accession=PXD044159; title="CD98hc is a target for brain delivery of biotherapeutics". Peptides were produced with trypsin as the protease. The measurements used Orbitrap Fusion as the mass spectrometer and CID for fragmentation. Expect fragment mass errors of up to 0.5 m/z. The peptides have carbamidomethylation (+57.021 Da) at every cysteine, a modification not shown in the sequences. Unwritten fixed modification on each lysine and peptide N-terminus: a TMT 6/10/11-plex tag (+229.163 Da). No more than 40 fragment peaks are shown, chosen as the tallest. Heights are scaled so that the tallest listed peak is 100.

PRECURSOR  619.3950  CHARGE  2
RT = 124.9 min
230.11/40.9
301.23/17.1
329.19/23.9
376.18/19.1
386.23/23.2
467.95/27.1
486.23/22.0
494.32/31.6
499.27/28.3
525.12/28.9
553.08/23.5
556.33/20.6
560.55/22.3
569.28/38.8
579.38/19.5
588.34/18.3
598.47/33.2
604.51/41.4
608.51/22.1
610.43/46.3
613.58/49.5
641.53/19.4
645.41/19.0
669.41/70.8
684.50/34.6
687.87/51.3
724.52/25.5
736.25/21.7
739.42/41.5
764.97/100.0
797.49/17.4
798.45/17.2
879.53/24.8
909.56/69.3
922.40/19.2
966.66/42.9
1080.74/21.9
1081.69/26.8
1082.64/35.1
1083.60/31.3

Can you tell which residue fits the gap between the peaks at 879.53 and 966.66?
Peak-to-peak difference 87.13; matches serine (S), residue mass 87.03.

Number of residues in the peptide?
Length: 10 residues.

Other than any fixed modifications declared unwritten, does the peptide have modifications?
None to report.

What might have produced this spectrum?
VGLGLPLSPR [99%]

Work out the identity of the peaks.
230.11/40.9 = none
301.23/17.1 = a1
329.19/23.9 = b1
376.18/19.1 = none
386.23/23.2 = b2
467.95/27.1 = none
486.23/22.0 = none
494.32/31.6 = none
499.27/28.3 = b3
525.12/28.9 = none
553.08/23.5 = none
556.33/20.6 = b4
560.55/22.3 = none
569.28/38.8 = y5
579.38/19.5 = none
588.34/18.3 = none
598.47/33.2 = none
604.51/41.4 = none
608.51/22.1 = none
610.43/46.3 = p-H2O++
613.58/49.5 = none
641.53/19.4 = none
645.41/19.0 = none
669.41/70.8 = b5
684.50/34.6 = none
687.87/51.3 = none
724.52/25.5 = none
736.25/21.7 = none
739.42/41.5 = y7
764.97/100.0 = none
797.49/17.4 = none
798.45/17.2 = none
879.53/24.8 = b7
909.56/69.3 = y9
922.40/19.2 = none
966.66/42.9 = b8
1080.74/21.9 = none
1081.69/26.8 = none
1082.64/35.1 = none
1083.60/31.3 = none

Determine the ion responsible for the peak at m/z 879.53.
m/z: 879.53 | Ion: b7 | Description: the first 7 residues (VGLGLPL), charge 1+

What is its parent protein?
Parathyroid hormone/parathyroid hormone-related peptide receptor (PTH1R, Q03431), residues 512 to 521.

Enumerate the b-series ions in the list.
b1, b2, b3, b4, b5, b7 and b8.